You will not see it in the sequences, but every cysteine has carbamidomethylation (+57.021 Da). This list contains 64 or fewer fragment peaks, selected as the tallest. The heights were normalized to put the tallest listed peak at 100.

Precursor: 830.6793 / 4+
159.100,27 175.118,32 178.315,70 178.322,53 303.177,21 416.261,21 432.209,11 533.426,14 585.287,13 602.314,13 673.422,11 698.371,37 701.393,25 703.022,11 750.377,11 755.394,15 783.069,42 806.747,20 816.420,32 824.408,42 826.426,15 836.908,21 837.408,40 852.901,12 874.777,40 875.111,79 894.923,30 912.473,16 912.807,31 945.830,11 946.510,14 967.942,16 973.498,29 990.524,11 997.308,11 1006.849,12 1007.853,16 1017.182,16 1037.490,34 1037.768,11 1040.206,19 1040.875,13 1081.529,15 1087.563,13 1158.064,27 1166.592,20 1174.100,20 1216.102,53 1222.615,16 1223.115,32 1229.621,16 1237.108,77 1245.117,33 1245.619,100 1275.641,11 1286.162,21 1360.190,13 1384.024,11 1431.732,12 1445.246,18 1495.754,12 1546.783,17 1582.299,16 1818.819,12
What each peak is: 175.118 = y1; 1174.100 = y23^2+; 783.069 = y23^3+; 806.747 = y24^3+; 874.777 = y26^3+; 912.473 = y27^3+; 159.100 = z1; 750.377 = z7; 1360.190 = z27^2+; 1445.246 = z29^2+; 1006.849 = z30^3+; 585.287 = b6; 698.371 = b7; 755.394 = b8; 973.498 = b10; 432.209 = c4; 602.314 = c6; 990.524 = c10; 1229.621 = c25^2+; 1286.162 = c26^2+; 1431.732 = c29^2+; 1495.754 = c30^2+; 826.426 = p-17^4+; 875.111 = y26^3+ isotope; 912.807 = y27^3+ isotope
First choice: ADVEAVLGFAGALDAFTFVPGSHPALHPGQTAR
P(correct): 0.90
Theoretical neutral mass: 3318.6786 Da
Mass error: +2.9 ppm
Explained intensity: 36%
Bond coverage: 12 of 32
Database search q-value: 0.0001

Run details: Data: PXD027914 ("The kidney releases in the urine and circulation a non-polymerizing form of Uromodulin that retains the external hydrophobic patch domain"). The sample: organism: Homo sapiens; method: Orbitrap Fusion Lumos, trypsin digest, EThcD. The digestion used trypsin. Which fragmentation method? EThcD.